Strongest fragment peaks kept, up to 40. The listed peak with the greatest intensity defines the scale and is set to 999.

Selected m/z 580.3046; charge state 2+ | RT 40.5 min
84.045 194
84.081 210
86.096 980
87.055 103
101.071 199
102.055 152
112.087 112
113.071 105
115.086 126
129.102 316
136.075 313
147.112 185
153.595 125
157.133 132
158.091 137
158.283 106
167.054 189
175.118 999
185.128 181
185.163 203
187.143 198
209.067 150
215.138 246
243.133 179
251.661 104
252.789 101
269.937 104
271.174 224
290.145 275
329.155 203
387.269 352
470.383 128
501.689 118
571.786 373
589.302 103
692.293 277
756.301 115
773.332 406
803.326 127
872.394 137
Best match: RGDSLEDVLR, 0.90
Formula: C47H82N16O18; Monoisotopic mass: 1158.5993 Da; Error: -4.0 ppm; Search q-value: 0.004; Species: Nitrospira moscoviensis; Observed mass: 1158.595 Da; Stretches of unproven order: R1-D3, S4-D7
What each peak is: 84.045 [Imm-E-H2O], 86.096 [Imm-L/I], 102.055 [Imm-E], 112.087 [Imm-R-NH3], 158.091 [y1-NH3], 175.118 [y1], 215.138 [internal LE-CO], 243.133 [internal LE], 271.174 [y2-NH3], 329.155 [b3], 387.269 [y3], 571.786 [parent-NH3 2+], 756.301 [b7-NH3], 773.332 [b7], 872.394 [b8]

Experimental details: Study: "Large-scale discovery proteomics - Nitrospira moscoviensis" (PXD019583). The sample was taken from Nitrospira moscoviensis. Recorded for this sample: run type: fraction series; strain: M-1; genome: NZ_CP011801.1; material: cells; medium: NOB mineral salts medium with nitrite; setting: membrane bioreactor, steady state; extract: soluble protein fraction, high pH reversed-phase fractionated; fraction: high pH fraction 2. The protease here was trypsin. Spectrometer: Q Exactive.